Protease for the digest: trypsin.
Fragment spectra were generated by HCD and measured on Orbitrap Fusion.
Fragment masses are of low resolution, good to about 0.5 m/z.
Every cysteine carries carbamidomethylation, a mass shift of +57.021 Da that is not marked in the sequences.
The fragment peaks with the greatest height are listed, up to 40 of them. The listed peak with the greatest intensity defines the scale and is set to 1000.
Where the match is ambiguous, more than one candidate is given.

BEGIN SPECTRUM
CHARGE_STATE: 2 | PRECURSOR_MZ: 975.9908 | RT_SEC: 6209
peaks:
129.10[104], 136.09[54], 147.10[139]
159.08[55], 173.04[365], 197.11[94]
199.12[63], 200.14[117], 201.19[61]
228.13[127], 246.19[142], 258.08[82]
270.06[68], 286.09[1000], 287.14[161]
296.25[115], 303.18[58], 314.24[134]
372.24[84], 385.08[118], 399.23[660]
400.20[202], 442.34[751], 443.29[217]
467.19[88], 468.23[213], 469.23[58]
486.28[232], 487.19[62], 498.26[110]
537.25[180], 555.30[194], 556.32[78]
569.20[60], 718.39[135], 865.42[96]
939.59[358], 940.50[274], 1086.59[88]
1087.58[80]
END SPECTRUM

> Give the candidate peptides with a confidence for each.
[+43.0058]-ELLSSYEFPGDDIPVVK (confidence 90%)

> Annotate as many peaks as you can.
147.10 -> y1; 246.19 -> y2; 442.34 -> y4; 939.59 -> y9; 1086.59 -> y10; 173.04 -> b1; 286.09 -> b2; 399.23 -> b3; 486.28 -> b4; 865.42 -> b7; 129.10 -> y1-H2O; 228.13 -> y2-H2O; 468.23 -> b4-H2O; 718.39 -> b6-H2O; 258.08 -> a2; 555.30 -> b5-H2O or y5; 136.09 -> immonium Y; 400.20 -> b3 M+1; 443.29 -> y4 M+1; 487.19 -> b4 M+1; 940.50 -> y9 M+1

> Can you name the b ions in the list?
b1, b2, b3, b4 and b7.

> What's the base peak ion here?
mz=286.09; ion=b2; description=the first 2 residues (EL), charge 1+

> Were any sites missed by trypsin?
Zero missed sites.

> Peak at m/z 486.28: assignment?
m/z 486.28, ion b4, the first 4 residues (ELLS), charge 1+.